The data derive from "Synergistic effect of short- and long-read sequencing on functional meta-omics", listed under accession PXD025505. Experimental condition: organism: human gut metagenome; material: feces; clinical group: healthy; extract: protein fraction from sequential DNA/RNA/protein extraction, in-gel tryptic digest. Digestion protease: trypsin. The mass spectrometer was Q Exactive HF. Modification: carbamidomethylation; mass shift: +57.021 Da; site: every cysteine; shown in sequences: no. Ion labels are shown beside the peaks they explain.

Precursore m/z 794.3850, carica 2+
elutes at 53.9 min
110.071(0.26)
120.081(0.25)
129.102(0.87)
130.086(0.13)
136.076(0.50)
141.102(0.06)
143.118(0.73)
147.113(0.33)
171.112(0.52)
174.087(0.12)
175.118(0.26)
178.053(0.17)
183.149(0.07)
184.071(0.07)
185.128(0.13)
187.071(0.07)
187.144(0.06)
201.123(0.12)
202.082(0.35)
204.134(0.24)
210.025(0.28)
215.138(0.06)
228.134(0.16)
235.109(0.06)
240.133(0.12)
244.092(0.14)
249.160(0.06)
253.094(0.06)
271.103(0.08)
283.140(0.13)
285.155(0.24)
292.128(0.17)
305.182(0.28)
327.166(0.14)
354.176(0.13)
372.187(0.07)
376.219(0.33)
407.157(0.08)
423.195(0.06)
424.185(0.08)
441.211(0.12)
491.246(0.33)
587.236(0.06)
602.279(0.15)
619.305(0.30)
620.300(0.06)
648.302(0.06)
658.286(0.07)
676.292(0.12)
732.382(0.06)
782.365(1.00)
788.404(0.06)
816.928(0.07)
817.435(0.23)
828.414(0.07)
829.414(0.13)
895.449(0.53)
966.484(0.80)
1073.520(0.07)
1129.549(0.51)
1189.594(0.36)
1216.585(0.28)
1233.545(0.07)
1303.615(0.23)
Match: no confident match
Precursor neutral mass: 1586.755 Da